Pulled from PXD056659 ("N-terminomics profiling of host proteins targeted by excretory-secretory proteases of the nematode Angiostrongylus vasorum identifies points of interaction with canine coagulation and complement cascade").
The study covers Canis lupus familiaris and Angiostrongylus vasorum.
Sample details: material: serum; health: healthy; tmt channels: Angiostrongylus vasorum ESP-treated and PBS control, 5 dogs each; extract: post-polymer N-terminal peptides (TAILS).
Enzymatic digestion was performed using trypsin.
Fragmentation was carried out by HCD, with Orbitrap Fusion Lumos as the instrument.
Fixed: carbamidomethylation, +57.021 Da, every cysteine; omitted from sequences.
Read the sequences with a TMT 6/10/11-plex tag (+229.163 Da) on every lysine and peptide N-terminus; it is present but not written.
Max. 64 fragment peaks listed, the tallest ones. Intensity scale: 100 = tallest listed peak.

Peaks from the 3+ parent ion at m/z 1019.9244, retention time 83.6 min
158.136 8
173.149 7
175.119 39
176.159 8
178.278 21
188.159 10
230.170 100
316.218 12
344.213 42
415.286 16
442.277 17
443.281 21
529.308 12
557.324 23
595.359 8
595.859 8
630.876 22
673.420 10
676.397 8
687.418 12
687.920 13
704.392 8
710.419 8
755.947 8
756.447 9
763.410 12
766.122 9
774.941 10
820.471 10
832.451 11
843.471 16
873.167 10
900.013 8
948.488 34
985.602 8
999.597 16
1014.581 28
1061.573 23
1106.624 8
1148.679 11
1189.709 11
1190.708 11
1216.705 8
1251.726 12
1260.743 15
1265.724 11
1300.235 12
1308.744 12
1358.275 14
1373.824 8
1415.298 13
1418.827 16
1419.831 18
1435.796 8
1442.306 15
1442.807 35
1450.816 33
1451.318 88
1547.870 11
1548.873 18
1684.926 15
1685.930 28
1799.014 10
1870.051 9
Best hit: NVNFQKAIHEKLGQYASPVAR
How sure: 0.99
Modifications: only the fixed ones; Formula: C130[13C]12H228N35[15N]3O36; Monoisotopic mass: 3056.7492 Da; Explained intensity: 59%; Measured neutral mass: 3056.751 Da; Order not fixed by the main ion series: G13-Q14, Y15-A16, P18-A20
Identified fragments: 175.119 is y1, 442.277 is y4, 529.308 is y5, 763.410 is y7, 948.488 is y9, 1061.573 is y10, 1418.827 is y11, 1547.870 is y12, 1684.926 is y13, 344.213 is b1, 443.281 is b2, 557.324 is b3, 704.392 is b4, 832.451 is b5, 1189.709 is b6, 595.359 is b6^2+, 1260.743 is b7, 630.876 is b7^2+, 1373.824 is b8, 687.418 is b8^2+, 755.947 is b9^2+, 820.471 is b10^2+, 1308.744 is b17^2+, 1300.235 is b17-17^2+, 316.218 is a1, 415.286 is a2, 676.397 is a4, 230.170 is whole tag, 595.859 is b6^2+ 13C, 687.920 is b8^2+ 13C, 756.447 is b9^2+ 13C, 1190.708 is b6 13C, 1419.831 is y11 13C, 1548.873 is y12 13C, 1685.930 is y13 13C